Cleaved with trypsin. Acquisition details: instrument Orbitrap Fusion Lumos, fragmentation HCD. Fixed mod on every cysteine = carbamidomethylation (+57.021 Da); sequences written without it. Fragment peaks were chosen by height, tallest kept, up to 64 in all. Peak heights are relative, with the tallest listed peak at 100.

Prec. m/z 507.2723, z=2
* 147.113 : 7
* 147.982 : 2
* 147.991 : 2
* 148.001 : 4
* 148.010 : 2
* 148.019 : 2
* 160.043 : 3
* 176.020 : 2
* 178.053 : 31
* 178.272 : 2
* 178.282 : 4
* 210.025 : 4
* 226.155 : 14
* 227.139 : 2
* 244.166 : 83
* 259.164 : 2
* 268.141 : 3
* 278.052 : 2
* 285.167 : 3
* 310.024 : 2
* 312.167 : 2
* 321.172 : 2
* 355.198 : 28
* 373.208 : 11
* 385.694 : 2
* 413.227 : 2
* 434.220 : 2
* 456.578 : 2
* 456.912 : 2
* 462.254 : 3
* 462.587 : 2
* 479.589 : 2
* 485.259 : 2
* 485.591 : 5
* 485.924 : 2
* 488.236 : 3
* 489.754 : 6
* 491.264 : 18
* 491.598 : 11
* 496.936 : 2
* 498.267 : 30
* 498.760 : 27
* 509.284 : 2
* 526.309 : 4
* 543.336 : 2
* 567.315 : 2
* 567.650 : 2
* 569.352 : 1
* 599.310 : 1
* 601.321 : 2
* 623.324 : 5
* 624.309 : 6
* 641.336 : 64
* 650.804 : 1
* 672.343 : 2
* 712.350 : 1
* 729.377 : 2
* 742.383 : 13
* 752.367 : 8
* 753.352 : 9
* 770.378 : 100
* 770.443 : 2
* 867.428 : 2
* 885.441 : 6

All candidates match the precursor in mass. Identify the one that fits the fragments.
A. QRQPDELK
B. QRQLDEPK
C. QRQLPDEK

Choice B, QRQLDEPK. b and y ions that find a matching peak: 7 for A, 15 for B and 9 for C.

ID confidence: secure
Marked peaks:
- 147.113: y1
- 226.155: y2-H2O
- 227.139: y2-NH3
- 244.166: y2
- 268.141: b2-NH3
- 285.167: b2
- 312.167: b5-H2O^2
- 321.172: b5^2
- 355.198: y3-H2O
- 373.208: y3
- 385.694: b6^2
- 413.227: b3
- 434.220: b7^2
- 488.236: y4
- 498.267: parent-H2O^2
- 498.760: parent-NH3^2
- 509.284: b4-NH3
- 526.309: b4
- 601.321: y5
- 623.324: b5-H2O
- 624.309: b5-NH3
- 641.336: b5
- 712.350: y6-NH3
- 729.377: y6
- 742.383: a6
- 752.367: b6-H2O
- 753.352: b6-NH3
- 770.378: b6
- 867.428: b7